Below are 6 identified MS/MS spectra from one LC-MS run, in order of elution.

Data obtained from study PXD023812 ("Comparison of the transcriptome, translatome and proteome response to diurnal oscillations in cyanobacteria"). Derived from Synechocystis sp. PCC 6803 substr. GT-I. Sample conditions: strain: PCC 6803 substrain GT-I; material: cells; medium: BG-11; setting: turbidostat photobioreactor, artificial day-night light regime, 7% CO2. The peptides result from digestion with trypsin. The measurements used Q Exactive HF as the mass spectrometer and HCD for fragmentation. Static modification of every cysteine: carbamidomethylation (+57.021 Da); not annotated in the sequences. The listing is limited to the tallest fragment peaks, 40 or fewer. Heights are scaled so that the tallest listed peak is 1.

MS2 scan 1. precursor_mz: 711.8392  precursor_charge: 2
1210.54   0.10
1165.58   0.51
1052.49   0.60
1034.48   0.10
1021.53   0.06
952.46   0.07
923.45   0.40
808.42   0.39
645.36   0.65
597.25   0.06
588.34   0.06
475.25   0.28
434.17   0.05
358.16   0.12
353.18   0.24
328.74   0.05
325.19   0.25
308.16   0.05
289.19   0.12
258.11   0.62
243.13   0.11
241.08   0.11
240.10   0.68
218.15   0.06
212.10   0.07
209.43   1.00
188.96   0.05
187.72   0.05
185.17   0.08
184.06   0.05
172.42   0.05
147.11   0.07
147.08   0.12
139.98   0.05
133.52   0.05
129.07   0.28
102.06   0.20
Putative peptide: EQIEDYGLGEAAK
Confidence: 99%
Precursor error: -2.5 ppm
Cleavages seen: 10 of 12
Organism: Synechocystis sp.
Identified fragments: a1 102.06; y1 147.11; y2 218.15; b2-H2O 240.10; b2-NH3 241.08; internal-IE 243.13; b2 258.11; y3 289.19; b3-H2O 353.18; internal-IED 358.16; y5 475.25; y6 588.34; b5-H2O 597.25; y7 645.36; y8 808.42; y9 923.45; y10-H2O 1034.48; y10 1052.49; y11 1165.58

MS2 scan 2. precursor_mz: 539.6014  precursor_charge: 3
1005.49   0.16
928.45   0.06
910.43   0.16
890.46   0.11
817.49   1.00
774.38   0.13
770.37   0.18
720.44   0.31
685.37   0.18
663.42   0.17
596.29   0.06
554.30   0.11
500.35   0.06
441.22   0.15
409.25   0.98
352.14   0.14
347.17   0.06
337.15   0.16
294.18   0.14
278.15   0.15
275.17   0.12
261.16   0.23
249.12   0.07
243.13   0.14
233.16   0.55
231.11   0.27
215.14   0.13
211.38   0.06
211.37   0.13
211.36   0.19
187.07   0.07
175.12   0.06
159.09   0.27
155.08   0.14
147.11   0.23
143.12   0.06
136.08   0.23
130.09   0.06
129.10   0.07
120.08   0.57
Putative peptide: EFIEGLGTSELYMK
Confidence: 90%
Precursor error: +1.2 ppm
Cleavages seen: 6 of 13
Organism: Synechocystis sp.
Identified fragments: immonium F 120.08; y1-H2O 129.10; y1-NH3 130.09; immonium Y 136.08; y1 147.11; a2 249.12; y2 278.15; y3 441.22; y4 554.30; y6 770.37; y8-H2O 910.43; y8 928.45

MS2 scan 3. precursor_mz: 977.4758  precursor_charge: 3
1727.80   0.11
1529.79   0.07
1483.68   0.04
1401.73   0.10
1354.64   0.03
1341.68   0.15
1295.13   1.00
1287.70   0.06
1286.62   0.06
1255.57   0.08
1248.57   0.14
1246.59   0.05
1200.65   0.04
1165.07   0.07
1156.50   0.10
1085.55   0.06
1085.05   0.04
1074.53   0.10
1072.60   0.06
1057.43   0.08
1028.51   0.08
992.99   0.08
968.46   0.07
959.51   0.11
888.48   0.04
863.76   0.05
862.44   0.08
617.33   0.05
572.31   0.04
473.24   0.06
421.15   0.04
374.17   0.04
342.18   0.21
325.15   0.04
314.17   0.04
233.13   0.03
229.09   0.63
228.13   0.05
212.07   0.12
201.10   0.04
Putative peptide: NNIPYCLAGSIRDDGPLPDTEMNLVR
Confidence: 90%
Precursor error: -0.2 ppm
Cleavages seen: 10 of 25
Organism: Synechocystis sp.
Identified fragments: a2 201.10; b2-NH3 212.07; b2 229.09; b3-NH3 325.15; b3 342.18; internal-PYC 421.15; y7 862.44; y23+++ 863.76; y18++ 992.99; y19++ 1028.51; y9 1074.53; y20++ 1085.05; y20++ isotope 1085.55; y21++ 1165.07; y22++ 1246.59; y23-NH3++ 1286.62; y23++ 1295.13; y12 1341.68
Apparently also in the isolation window: VQPFEVVVSDDSDDLYK, 2+, precursor 977.97. Ions: b2 228.13; y9 1057.43; y10 1156.50; y11 1255.57; y12 1354.64; y13 1483.68; y15 1727.80

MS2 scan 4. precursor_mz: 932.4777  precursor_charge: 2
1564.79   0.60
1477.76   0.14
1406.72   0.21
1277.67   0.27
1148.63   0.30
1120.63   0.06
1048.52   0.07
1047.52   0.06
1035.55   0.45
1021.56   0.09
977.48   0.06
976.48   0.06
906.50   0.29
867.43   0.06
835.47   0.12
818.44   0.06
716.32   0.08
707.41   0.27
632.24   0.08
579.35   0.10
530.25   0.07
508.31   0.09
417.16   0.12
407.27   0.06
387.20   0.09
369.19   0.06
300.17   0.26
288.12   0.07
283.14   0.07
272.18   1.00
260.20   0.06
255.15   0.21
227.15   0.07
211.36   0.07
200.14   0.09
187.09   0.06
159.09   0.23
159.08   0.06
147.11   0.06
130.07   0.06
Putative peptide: WISAEEIEAQGAATFLK
Confidence: 99%
Precursor error: -0.3 ppm
Cleavages seen: 14 of 16
Organism: Synechocystis sp.
Identified fragments: y1 147.11; internal-SA 159.08; immonium W 159.09; y2 260.20; a2 272.18; internal-SAE 288.12; b2 300.17; b3-H2O 369.19; b3 387.20; y3 407.27; internal-SAEE 417.16; y4 508.31; y5 579.35; y7 707.41; b6 716.32; y8-NH3 818.44; y8 835.47; y9 906.50; y10 1035.55; y11 1148.63; y12 1277.67; y13 1406.72; y14 1477.76; y15 1564.79

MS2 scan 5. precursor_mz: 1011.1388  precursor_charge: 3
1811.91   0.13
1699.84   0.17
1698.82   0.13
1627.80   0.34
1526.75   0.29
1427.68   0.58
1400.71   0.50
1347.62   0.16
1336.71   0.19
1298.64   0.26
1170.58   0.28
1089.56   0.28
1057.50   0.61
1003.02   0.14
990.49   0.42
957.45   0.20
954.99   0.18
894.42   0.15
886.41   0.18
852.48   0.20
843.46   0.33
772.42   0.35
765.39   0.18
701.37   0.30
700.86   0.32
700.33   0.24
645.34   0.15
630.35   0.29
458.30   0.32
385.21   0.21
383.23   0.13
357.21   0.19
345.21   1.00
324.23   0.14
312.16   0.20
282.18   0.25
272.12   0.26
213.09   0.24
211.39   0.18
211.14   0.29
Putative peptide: GVDIWEWASNDAGTEPDVVM(ox)AAAGDIPTK
Confidence: 99%
Precursor error: +1.0 ppm
Cleavages seen: 14 of 28
Organism: Synechocystis sp.
Identified fragments: internal-IP 211.14; internal-PD 213.09; b3 272.12; internal-PDV 312.16; y3 345.21; a4 357.21; b4 385.21; y4 458.30; y6 630.35; b6 700.33; y14++ 700.86; y15++ 765.39; y8 772.42; y9 843.46; b7 886.41; b8 957.45; y10 990.49; y11 1089.56; y14-CH4SO 1336.71; y14 1400.71

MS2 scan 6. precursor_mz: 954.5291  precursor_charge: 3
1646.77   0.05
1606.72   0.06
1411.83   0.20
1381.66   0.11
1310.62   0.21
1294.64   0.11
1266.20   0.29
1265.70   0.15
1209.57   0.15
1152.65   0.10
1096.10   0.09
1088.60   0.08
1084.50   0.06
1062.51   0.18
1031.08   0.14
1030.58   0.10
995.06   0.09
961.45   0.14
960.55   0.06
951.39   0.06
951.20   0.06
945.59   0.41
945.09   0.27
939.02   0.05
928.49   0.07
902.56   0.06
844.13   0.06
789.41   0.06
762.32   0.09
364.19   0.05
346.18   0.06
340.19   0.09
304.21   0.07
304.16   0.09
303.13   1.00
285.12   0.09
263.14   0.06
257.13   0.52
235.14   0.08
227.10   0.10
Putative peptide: ALFPELMAIQAQHPLIQGLSNLSLTR
Confidence: 90%
Precursor error: +0.8 ppm
Cleavages seen: 8 of 25
Organism: Synechocystis sp.
Identified fragments: y23+++ 844.13; y9 960.55; y18++ 995.06; y19++ 1030.58; y19++ isotope 1031.08; y10 1088.60; y20++ 1096.10; y21++ 1152.65; y23++ 1265.70; y23++ isotope 1266.20; y13 1411.83